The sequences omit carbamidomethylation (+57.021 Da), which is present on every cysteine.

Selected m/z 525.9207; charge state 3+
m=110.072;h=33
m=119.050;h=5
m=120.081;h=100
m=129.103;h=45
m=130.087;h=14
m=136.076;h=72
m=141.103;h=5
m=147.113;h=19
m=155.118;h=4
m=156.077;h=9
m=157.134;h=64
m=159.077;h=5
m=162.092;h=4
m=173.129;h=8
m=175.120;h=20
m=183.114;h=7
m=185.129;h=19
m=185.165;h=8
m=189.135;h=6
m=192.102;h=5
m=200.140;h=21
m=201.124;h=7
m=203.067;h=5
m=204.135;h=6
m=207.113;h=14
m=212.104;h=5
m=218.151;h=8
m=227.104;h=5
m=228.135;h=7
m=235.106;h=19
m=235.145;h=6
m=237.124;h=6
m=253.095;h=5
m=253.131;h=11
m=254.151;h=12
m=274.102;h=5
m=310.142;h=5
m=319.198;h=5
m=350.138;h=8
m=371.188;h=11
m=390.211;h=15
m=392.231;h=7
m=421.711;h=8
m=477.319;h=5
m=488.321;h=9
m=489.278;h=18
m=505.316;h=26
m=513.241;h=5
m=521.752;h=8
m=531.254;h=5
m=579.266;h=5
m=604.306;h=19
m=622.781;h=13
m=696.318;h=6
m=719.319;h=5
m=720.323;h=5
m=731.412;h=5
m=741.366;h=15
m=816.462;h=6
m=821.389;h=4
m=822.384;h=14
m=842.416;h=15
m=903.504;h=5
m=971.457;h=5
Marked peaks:
| m/z | ion |
|---|---|
| 110.072 | Imm-H |
| 120.081 | Imm-F |
| 157.134 | a2 |
| 159.077 | internal GT |
| 175.120 | y1 |
| 185.129 | b2 |
| 203.067 | internal SD |
| 253.095 | internal HD |
| 274.102 | internal SDA |
| 350.138 | internal FSD |
| 371.188 | y7++ |
| 390.211 | y4 |
| 421.711 | y8++ |
| 489.278 | y5 |
| 513.241 | y10-NH3++ |
| 521.752 | y10++ |
| 579.266 | y11++ |
| 604.306 | y6 |
| 622.781 | y12++ |
| 696.318 | y13++ |
| 741.366 | y7 |
| 842.416 | y8 |
| 971.457 | y9 |
Sequence: ALFSDAQ(deam)THDVGTGR (confidence 99%)
Modifications: deamidation on Q7; Monoisotopic mass: 1574.7325 Da; Precursor mass error: +4.9 ppm; Cleavages seen: 11 of 14; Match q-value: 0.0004; Precursor neutral mass: 1574.740 Da

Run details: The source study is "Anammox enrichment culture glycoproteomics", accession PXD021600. Organisms in this study: Candidatus Kuenenia stuttgartensis and Candidatus Brocadia sapporoensis. Sample details: material: enrichment culture biomass. Proteolytic enzyme: trypsin. MS2 spectra: HCD, acquired on Q Exactive.